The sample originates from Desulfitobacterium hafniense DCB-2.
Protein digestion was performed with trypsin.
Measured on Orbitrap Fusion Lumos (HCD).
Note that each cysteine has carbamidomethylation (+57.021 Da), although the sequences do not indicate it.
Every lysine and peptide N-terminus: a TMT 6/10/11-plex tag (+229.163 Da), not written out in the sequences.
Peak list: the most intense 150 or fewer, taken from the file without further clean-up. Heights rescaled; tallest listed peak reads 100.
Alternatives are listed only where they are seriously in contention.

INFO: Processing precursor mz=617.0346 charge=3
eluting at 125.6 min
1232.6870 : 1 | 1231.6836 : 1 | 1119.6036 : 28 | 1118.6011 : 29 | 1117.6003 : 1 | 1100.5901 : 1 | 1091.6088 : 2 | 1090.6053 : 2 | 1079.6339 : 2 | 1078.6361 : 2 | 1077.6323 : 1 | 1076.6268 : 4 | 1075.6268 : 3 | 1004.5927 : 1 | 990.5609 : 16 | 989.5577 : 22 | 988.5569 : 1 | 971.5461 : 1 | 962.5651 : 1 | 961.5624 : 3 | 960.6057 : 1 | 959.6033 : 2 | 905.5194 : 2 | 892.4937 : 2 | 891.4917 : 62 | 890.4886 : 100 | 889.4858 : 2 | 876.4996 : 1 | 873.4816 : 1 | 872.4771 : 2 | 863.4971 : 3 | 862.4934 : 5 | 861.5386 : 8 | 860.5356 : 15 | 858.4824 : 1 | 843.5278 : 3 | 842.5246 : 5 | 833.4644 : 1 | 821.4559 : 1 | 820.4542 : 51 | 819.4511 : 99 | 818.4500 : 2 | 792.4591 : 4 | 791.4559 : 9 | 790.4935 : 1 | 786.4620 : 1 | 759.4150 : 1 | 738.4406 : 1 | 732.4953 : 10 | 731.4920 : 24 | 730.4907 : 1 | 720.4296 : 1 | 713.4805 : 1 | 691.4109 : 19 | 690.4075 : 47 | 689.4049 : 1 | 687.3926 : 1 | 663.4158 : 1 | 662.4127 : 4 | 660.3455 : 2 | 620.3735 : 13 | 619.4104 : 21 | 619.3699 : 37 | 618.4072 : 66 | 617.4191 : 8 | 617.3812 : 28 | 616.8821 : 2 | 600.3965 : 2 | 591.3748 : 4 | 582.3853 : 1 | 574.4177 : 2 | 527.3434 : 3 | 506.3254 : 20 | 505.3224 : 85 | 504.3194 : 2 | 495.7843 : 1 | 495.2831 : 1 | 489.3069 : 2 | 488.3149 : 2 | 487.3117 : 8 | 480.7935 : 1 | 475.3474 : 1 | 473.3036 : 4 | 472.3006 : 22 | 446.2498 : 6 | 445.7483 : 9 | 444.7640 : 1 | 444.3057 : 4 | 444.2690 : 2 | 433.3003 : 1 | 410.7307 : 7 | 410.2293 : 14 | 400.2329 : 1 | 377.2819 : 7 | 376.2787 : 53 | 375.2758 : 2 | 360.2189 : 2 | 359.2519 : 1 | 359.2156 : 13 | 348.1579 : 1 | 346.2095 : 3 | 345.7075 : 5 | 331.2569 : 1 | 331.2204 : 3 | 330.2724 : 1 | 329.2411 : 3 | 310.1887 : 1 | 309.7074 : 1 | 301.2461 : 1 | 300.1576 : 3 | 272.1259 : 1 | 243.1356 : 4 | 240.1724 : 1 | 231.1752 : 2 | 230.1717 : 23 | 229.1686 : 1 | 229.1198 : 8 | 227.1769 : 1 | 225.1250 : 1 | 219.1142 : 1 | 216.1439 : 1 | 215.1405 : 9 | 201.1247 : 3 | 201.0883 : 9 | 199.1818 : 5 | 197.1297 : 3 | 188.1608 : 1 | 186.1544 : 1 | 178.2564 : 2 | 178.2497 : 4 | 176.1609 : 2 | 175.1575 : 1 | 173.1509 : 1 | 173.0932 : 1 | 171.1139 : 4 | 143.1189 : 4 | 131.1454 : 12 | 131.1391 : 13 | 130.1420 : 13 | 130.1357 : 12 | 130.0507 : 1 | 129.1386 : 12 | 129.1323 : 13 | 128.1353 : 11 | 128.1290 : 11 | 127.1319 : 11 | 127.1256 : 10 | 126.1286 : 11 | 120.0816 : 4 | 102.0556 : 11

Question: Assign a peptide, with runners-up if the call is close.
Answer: EIFAEAVEILEK
Chance of being right: 99%
Lower-ranked matches: none

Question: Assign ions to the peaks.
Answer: [(376.2787, "y1"), (505.3224, "y2"), (309.7074, "y3++"), (731.4920, "y4"), (860.5356, "y5"), (959.6033, "y6"), (689.4049, "y10++"), (359.2156, "b1"), (472.3006, "b2"), (619.3699, "b3"), (690.4075, "b4"), (819.4511, "b5"), (890.4886, "b6"), (989.5577, "b7"), (1118.6011, "b8"), (1231.6836, "b9"), (359.2519, "y1-NH3"), (487.3117, "y2-H2O"), (600.3965, "y3-H2O"), (713.4805, "y4-H2O"), (842.5246, "y5-H2O"), (872.4771, "b6-H2O"), (971.5461, "b7-H2O"), (1100.5901, "b8-H2O"), (331.2204, "a1"), (444.3057, "a2"), (591.3748, "a3"), (662.4127, "a4"), (791.4559, "a5"), (862.4934, "a6"), (961.5624, "a7"), (1090.6053, "a8"), (143.1189, "AV-CO internal"), (171.1139, "AV internal"), (173.0932, "AE-CO internal"), (199.1818, "IL-CO internal"), (201.0883, "AE internal"), (201.1247, "VE-CO internal"), (215.1405, "EI-CO internal"), (219.1142, "FA internal"), (225.1250, "EI-H2O internal"), (227.1769, "IL internal"), (229.1198, "VE internal"), (243.1356, "EI internal"), (272.1259, "AEA internal"), (300.1576, "EAV internal"), (348.1579, "FAE internal"), (102.0556, "immonium E"), (120.0816, "immonium F"), (230.1717, "whole tag"), (126.1286, "reporter ion"), (127.1256, "reporter ion"), (127.1319, "reporter ion"), (128.1290, "reporter ion"), (128.1353, "reporter ion"), (129.1323, "reporter ion"), (129.1386, "reporter ion"), (130.1357, "reporter ion"), (130.1420, "reporter ion"), (131.1391, "reporter ion"), (131.1454, "reporter ion"), (216.1439, "EI-CO internal 13C"), (231.1752, "whole tag 13C"), (360.2189, "b1 13C"), (377.2819, "y1 13C"), (473.3036, "b2 13C"), (488.3149, "y2-H2O 13C"), (506.3254, "y2 13C"), (620.3735, "b3 13C"), (663.4158, "a4 13C"), (691.4109, "b4 13C"), (732.4953, "y4 13C"), (792.4591, "a5 13C"), (820.4542, "b5 13C"), (821.4559, "b5 13C2"), (843.5278, "y5-H2O 13C"), (861.5386, "y5 13C"), (863.4971, "a6 13C"), (873.4816, "b6-H2O 13C"), (891.4917, "b6 13C"), (892.4937, "b6 13C2"), (960.6057, "y6 13C"), (962.5651, "a7 13C"), (990.5609, "b7 13C"), (1091.6088, "a8 13C"), (1119.6036, "b8 13C"), (1232.6870, "b9 13C")]

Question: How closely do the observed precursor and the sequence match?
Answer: m/z (calc) = 617.0289; error = +9.2 ppm.

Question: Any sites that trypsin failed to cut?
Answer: The peptide contains none.

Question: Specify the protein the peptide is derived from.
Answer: Single-stranded-DNA-specific exonuclease RecJ (Dhaf_3611, B8FQU1), residues 337 to 348.